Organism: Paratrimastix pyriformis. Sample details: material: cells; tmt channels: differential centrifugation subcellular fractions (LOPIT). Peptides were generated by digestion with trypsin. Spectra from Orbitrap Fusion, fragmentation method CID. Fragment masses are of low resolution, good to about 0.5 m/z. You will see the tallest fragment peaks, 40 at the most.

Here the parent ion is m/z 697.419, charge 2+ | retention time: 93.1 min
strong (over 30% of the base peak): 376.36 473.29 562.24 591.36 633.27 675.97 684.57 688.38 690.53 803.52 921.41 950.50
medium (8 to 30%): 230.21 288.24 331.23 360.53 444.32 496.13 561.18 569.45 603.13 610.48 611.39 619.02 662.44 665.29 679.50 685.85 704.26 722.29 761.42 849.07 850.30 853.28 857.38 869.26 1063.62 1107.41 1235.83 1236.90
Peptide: (tmt)-TLFVAC(cam)PK(tmt) (0.99)
Modified residues: a TMT 6/10/11-plex tag on the N-terminus, carbamidomethylation on C6 and a TMT 6/10/11-plex tag on K8 | Theoretical neutral mass: 1392.8205 Da | Share of listed intensity explained: 43% | Cleavages seen: 7 of 7 | Source protein: ABC3 transporter permease C-terminal domain-containing protein (PAPYR_3178, A0ABQ8UQ25) | Residues whose order the peaks leave open: none
Interpreted peaks: y2 = 473.29, precursor-H2O²⁺ = 688.38, y1 = 376.36, b4 = 690.53, b3 = 591.36, b6 = 921.41, y5 = 803.52, y6 = 950.50, y3 = 633.27, b5 = 761.42, b2 = 444.32, y7 = 1063.62, y4 = 704.26, a4 = 662.44, b1 = 331.23